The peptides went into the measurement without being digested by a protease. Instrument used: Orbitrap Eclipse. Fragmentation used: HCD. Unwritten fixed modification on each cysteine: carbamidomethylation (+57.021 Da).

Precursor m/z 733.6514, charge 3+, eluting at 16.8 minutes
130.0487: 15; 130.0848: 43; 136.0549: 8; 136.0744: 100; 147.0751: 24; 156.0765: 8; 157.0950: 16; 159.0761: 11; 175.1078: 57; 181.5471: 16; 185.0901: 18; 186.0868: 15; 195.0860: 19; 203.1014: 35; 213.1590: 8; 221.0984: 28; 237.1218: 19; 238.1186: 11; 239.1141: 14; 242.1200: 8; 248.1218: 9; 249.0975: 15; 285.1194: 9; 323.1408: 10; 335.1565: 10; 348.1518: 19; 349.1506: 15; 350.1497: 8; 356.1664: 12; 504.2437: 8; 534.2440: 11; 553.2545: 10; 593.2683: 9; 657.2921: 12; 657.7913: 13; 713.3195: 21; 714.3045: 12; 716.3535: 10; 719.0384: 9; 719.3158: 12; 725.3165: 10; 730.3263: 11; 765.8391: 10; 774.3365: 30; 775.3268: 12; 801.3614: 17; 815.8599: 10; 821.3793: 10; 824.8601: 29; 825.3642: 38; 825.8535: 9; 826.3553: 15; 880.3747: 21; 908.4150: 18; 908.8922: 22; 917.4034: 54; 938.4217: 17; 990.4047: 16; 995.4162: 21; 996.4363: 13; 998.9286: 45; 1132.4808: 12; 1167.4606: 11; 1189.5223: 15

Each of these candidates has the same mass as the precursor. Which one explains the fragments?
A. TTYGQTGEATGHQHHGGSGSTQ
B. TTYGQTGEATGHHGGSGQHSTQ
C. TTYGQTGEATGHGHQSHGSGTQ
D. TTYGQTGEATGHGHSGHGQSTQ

D, which is TTYGQTGEATGHGHSGHGQSTQ. The matched b and y ions number 11 for A, 13 for B, 12 for C and 15 for D.

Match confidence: confident
Identified fragments: 130.0487 y1-17, 136.0744 Y immonium, 147.0751 y1, 159.0761 int. TG, 175.1078 a2, 185.0901 b2-18, 186.0868 int. GQ, 195.0860 int. GH, 203.1014 b2, 248.1218 y2, 335.1565 y3, 348.1518 b3-18, 349.1506 y7-17(2+), 657.2921 y6, 714.3045 y7, 774.3365 y16(2+), 801.3614 y8, 815.8599 y17-18(2+), 824.8601 y17(2+), 825.3642 y17(2+) M+1, 880.3747 y18-17(2+), 908.8922 y19-17(2+), 917.4034 y19(2+), 938.4217 y9, 990.4047 y20-17(2+), 995.4162 y10, 998.9286 y20(2+), 1132.4808 y11, 1189.5223 y12